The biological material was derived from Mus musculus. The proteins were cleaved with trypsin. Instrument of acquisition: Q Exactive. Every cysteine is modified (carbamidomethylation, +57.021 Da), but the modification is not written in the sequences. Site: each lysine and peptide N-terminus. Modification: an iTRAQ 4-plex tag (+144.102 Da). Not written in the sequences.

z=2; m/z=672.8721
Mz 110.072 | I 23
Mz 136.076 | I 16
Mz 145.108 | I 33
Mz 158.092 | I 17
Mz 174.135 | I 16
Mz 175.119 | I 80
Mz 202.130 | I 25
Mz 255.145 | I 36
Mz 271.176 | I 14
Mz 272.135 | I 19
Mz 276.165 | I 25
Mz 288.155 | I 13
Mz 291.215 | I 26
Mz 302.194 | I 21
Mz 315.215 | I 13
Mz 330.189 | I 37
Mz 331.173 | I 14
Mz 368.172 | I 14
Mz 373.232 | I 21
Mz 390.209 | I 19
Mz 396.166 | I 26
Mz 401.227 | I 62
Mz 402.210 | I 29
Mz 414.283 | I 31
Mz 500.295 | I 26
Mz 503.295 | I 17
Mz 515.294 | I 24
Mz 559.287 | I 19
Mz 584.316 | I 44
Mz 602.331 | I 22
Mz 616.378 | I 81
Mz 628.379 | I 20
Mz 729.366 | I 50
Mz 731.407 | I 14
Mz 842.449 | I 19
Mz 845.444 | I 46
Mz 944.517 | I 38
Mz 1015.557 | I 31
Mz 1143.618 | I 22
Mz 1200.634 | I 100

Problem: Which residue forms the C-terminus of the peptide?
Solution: Arginine, R.

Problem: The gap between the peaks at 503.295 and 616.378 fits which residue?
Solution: A residue mass of 113.084, that of leucine or isoleucine (L/I), matches the observed gap of 113.083.

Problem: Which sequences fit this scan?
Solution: GQAVNDLITNR
Conf.: secure, 99%
Other contenders: none close

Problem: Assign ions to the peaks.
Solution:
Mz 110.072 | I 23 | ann ?
Mz 136.076 | I 16 | ann ?
Mz 145.108 | I 33 | ann whole tag
Mz 158.092 | I 17 | ann y1-NH3+
Mz 174.135 | I 16 | ann a1+
Mz 175.119 | I 80 | ann y1+
Mz 202.130 | I 25 | ann b1+
Mz 255.145 | I 36 | ann ?
Mz 271.176 | I 14 | ann ?
Mz 272.135 | I 19 | ann y2-NH3+
Mz 276.165 | I 25 | ann ?
Mz 288.155 | I 13 | ann ?
Mz 291.215 | I 26 | ann ?
Mz 302.194 | I 21 | ann a2+
Mz 315.215 | I 13 | ann ?
Mz 330.189 | I 37 | ann b2+
Mz 331.173 | I 14 | ann ?
Mz 368.172 | I 14 | ann ?
Mz 373.232 | I 21 | ann a3+
Mz 390.209 | I 19 | ann y3+
Mz 396.166 | I 26 | ann ?
Mz 401.227 | I 62 | ann b3+
Mz 402.210 | I 29 | ann ?
Mz 414.283 | I 31 | ann ?
Mz 500.295 | I 26 | ann b4+
Mz 503.295 | I 17 | ann y4+
Mz 515.294 | I 24 | ann ?
Mz 559.287 | I 19 | ann ?
Mz 584.316 | I 44 | ann ?
Mz 602.331 | I 22 | ann ?
Mz 616.378 | I 81 | ann y5+
Mz 628.379 | I 20 | ann ?
Mz 729.366 | I 50 | ann b6+
Mz 731.407 | I 14 | ann y6+
Mz 842.449 | I 19 | ann b7+
Mz 845.444 | I 46 | ann y7+
Mz 944.517 | I 38 | ann y8+
Mz 1015.557 | I 31 | ann y9+
Mz 1143.618 | I 22 | ann y10+
Mz 1200.634 | I 100 | ann ?

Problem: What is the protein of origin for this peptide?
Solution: Carboxylesterase 1F (Ces1f, Q91WU0), residues 94 to 104.

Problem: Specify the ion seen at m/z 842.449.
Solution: For m/z 842.449, the assignment is b7+: the first 7 residues (GQAVNDL), charge 1+.